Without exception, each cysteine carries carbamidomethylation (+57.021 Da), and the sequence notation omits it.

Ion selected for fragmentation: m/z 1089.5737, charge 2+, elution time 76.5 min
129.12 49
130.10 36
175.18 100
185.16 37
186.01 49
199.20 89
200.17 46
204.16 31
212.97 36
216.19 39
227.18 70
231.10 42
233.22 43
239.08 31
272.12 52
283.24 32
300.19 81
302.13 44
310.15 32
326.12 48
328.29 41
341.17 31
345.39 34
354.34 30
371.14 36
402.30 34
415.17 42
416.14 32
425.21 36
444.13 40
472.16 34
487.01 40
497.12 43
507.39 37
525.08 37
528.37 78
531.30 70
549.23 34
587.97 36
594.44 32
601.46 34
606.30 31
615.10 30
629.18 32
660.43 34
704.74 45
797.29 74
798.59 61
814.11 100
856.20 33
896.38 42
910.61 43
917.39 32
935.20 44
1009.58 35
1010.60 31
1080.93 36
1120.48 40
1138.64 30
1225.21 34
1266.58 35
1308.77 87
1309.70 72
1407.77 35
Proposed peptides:
  IITEAQDVGLEVIHEENLR - firm, 99%
Calculated mass: 2177.1328 Da; Mass error: +0.0 ppm; Bond coverage: 13 of 18; Source protein: Cyclopropane fatty-acyl-phospholipid synthase (MSMEI_6119, I7FML1); Species: Mycolicibacterium smegmatis; Observed mass: 2177.133 Da; Residues whose order the peaks leave open: E4-A5, Q6-D7, G9-L10, N17-L18
What each peak is: y1 (175.18); a2 (199.20); b2 (227.18); a3 (300.19); b3 (328.29); y3 (402.30); b5 (528.37); y4 (531.30); y5 (660.43); y6 (797.29); y7 (910.61); y8 (1009.58); parent-H2O 2+ (1080.93); y9 (1138.64); y11 (1308.77); y11 isotope (1309.70); y12 (1407.77)

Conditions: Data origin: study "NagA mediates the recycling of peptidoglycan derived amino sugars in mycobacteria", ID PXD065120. Organism(s): Mycolicibacterium smegmatis. Conditions of this sample: material: whole cells; medium: Middlebrook 7H9; time: mid-exponential phase (OD600 0.8); genotype: nagA deletion mutant. Cleaved with trypsin. Acquired on Orbitrap Fusion. Low-resolution MS/MS; allow 0.5 m/z on fragment masses.